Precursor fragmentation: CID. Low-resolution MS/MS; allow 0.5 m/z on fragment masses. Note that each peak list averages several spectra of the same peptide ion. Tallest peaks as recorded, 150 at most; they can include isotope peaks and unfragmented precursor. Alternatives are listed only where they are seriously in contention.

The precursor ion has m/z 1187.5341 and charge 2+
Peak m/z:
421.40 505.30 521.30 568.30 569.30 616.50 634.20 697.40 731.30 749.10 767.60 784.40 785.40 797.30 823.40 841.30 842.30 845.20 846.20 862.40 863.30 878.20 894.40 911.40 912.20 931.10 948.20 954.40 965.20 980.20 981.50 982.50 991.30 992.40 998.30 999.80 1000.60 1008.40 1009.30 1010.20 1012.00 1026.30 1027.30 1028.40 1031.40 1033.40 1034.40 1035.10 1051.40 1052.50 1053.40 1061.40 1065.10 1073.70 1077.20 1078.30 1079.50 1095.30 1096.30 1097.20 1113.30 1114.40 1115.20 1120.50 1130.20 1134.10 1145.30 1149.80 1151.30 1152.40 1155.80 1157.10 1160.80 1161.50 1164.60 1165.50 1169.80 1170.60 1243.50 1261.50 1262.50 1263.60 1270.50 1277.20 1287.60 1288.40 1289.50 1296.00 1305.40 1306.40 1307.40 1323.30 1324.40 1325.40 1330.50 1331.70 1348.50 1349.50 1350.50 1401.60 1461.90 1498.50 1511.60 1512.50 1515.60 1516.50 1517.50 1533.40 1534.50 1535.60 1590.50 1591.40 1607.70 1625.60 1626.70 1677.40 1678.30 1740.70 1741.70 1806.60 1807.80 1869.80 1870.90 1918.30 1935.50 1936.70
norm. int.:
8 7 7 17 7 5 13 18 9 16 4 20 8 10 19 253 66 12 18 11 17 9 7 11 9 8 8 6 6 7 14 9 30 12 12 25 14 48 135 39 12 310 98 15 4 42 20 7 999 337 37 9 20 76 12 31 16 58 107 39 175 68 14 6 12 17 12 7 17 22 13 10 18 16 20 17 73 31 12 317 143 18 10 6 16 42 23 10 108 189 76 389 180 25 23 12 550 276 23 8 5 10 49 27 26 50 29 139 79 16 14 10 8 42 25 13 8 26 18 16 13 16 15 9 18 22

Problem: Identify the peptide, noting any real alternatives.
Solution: DIFEEDNYSPIPIGSEEEYK (confidence 99%)

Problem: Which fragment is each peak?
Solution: 784.40 y6+ | 841.30 y7+ | 1051.40 y9+ | 1261.50 y11+ | 1348.50 y12+ | 1511.60 y13+ | 1625.60 y14+ | 1740.70 y15+ | 999.80 y17++ | 1026.30 b8+ | 1113.30 b9+ | 1323.30 b11+ | 1533.40 b13+ | 1033.40 y9-H2O+ | 1330.50 y12-H2O+ | 1008.40 b8-H2O+ | 1009.30 b8-NH3+ | 1095.30 b9-H2O+ | 1096.30 b9-NH3+ | 1305.40 b11-H2O+ | 1306.40 b11-NH3+ | 1515.60 b13-H2O+ | 1516.50 b13-NH3+ | 785.40 y6+ isotope | 842.30 y7+ isotope | 1010.20 b8-NH3+ isotope | 1027.30 b8+ isotope | 1052.50 y9+ isotope | 1097.20 b9-NH3+ isotope | 1114.40 b9+ isotope | 1262.50 y11+ isotope | 1307.40 b11-NH3+ isotope | 1324.40 b11+ isotope | 1331.70 y12-H2O+ isotope | 1349.50 y12+ isotope | 1512.50 y13+ isotope | 1517.50 b13-NH3+ isotope | 1534.50 b13+ isotope | 1626.70 y14+ isotope | 1741.70 y15+ isotope